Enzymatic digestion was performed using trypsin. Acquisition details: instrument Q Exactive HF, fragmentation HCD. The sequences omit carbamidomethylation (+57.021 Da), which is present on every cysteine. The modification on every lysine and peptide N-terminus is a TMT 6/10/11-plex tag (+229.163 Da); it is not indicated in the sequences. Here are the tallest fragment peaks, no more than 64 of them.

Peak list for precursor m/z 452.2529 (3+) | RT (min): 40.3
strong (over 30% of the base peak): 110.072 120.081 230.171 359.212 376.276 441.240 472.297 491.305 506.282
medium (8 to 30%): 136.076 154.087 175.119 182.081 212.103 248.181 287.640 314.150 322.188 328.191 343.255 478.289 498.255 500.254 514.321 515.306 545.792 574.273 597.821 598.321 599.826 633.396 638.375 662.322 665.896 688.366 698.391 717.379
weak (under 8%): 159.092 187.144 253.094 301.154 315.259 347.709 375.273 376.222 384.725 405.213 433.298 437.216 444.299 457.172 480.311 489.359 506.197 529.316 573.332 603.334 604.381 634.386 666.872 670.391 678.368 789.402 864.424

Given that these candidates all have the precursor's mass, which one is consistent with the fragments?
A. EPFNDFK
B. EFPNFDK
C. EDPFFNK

The peptide is EFPNFDK (B).

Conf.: very strong
Explained peaks: y1 376.276, imm(F) 120.081, b2 506.282, cleaved tag 230.171, y2 491.305, b1 359.212, b4 717.379, y3 638.375, a2 478.289, b3 603.334